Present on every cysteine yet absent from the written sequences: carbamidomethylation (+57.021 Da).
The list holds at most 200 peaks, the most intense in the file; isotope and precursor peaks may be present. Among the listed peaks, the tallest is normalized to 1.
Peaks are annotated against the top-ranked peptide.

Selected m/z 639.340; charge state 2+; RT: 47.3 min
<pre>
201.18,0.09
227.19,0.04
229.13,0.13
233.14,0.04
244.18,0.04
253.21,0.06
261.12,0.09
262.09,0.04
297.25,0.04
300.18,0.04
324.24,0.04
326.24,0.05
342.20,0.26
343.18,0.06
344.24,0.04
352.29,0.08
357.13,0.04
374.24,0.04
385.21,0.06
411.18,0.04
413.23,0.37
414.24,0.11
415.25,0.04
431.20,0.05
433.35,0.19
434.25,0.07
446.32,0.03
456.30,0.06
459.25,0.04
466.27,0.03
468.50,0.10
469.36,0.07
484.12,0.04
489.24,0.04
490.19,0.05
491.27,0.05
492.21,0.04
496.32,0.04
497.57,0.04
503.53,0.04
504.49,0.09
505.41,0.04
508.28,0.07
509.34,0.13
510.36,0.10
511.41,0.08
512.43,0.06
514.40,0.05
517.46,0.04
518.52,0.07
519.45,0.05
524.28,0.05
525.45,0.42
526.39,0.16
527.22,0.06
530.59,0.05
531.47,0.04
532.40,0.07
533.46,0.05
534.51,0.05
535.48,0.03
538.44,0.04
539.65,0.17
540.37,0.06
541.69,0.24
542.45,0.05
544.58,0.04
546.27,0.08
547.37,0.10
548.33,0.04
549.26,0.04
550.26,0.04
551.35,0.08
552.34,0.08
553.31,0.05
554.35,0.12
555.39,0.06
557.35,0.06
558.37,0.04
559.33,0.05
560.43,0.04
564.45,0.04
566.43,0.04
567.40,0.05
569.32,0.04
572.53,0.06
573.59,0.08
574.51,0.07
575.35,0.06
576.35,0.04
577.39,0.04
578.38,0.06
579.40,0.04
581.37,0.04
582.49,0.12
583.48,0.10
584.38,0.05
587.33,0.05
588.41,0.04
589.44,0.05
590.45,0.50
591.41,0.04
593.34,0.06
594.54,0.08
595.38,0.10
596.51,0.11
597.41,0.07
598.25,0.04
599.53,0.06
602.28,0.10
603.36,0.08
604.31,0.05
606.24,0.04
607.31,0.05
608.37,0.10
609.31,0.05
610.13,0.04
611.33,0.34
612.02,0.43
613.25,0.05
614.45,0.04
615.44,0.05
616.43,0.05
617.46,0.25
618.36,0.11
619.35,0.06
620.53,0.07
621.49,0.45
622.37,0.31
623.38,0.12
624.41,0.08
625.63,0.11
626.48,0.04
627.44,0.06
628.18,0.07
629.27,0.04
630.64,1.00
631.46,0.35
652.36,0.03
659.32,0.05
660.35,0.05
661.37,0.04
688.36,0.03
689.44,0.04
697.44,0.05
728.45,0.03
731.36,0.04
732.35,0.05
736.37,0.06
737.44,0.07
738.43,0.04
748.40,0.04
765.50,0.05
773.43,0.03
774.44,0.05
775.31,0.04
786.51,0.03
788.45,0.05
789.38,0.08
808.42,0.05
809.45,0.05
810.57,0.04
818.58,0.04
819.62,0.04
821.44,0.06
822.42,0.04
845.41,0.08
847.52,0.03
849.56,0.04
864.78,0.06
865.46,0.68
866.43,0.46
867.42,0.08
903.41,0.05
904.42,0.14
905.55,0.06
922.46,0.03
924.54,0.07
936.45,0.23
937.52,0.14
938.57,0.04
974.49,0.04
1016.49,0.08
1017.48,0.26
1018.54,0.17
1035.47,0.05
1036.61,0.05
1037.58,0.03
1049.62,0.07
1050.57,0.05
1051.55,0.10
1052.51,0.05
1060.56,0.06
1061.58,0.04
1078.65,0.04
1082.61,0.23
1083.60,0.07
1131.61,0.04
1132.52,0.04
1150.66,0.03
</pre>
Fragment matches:
y2 +HA 227.19
y7 865.46
y7++ 433.35
y8 +A 936.45
y9++ +L 525.45
b2 +DI 229.13
b3 +L 342.20
b7 737.44
b9 +QW 1051.55
b3-H2O 324.24
b6-NH3 607.31
a2 201.18
y3 or b4 413.23
precursor-H2O++ 630.64
b7 isotope 738.43
y7 isotope 866.43
y8 isotope 937.52
b9 isotope 1052.51
Putative IDs:
1. DILAPNLQWHA (prob. 99%)
PTMs: none
Formula: C59H88N16O16
Theoretical neutral mass: 1276.6564 Da
Intensity explained: 25%
Backbone bonds with an ion: 5 of 10
Precursor neutral mass: 1276.665 Da
Order not shown by the fragments: D1-I2, P5-L7, Q8-W9, H10-A11

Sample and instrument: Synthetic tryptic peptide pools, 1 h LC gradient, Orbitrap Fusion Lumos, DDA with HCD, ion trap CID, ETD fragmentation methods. Experimental condition: run type: standard; material: synthetic tryptic peptide pool. How were the ions fragmented? By CID. Fragment masses are of low resolution, good to about 0.5 m/z. Material: synthetic peptides.